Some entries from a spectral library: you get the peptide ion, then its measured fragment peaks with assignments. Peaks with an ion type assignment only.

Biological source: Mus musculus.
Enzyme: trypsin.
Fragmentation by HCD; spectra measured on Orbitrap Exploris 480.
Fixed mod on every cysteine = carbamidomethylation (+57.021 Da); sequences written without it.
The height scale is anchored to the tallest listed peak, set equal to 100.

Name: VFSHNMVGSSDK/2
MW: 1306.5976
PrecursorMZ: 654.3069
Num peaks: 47
110.07 72 immonium H
120.08 79 immonium F
129.10 36 y_1-H2O
130.09 35 y_1-NH3
147.11 46 y_1
197.10 17 int. SH-CO
219.15 77 a_2
225.10 47 int. SH
244.13 6 y_2-H2O
246.09 9 int. NM
247.14 25 b_2
252.11 13 int. HN
262.14 30 y_2
331.16 6 y_3-H2O
339.14 18 int. SHN
345.16 7 int. NMV
349.17 24 y_3
354.16 7 int. FSH-H2O
372.17 7 int. FSH
383.15 9 int. HNM
436.20 20 y_4
443.24 14 a_4
470.18 19 int. SHNM
471.24 6 b_4
475.21 10 y_5-H2O
482.22 7 int. HNMV
487.72 88 y_9++
493.22 75 y_5
522.23 13 y_10-H2O++
531.24 63 y_10++
585.28 21 b_5
592.29 48 y_6
595.76 8 y_11-H2O++
604.77 47 y_11++
645.30 12 prec-H2O++
699.30 6 b_6-NH3
716.32 30 b_6
723.33 47 y_7
815.39 13 b_7
819.37 8 y_8-H2O
820.36 10 y_8-NH3
837.38 100 y_8
872.41 6 b_8
974.43 27 y_9
1043.46 6 y_10-H2O
1061.47 56 y_10
1208.54 7 y_11
ID confidence: 99%

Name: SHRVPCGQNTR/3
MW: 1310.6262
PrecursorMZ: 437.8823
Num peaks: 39
101.07 5 immonium Q
110.07 19 immonium H
112.09 11 immonium R-NH3
133.04 7 immonium C(cam)
157.11 5 y_1-H2O
175.12 20 y_1
191.10 21 b_3++
197.10 13 a_2
225.10 29 b_2
240.64 16 b_4++
276.17 9 y_2
280.16 9 b_5-H2O++
289.16 10 b_5++
294.17 5 int. HR
369.18 8 b_6++
373.18 7 y_3-NH3
381.20 42 b_3
390.21 34 y_3
393.24 5 int. HRV
408.87 75 y_10+++
416.69 21 y_7++
431.88 5 prec-H2O+++
432.21 7 prec-NH3+++
452.27 11 a_4
461.72 5 b_8++
463.24 10 b_4-NH3
480.27 36 b_4
501.24 10 y_4-NH3
518.27 17 y_4
535.76 19 y_9-NH3++
544.27 100 y_9++
558.26 12 y_5-NH3
575.29 71 y_5
604.29 5 y_10-NH3++
612.80 28 y_10++
718.30 12 y_6-NH3
735.32 39 y_6
832.37 26 y_7
931.44 6 y_8
ID confidence: 99%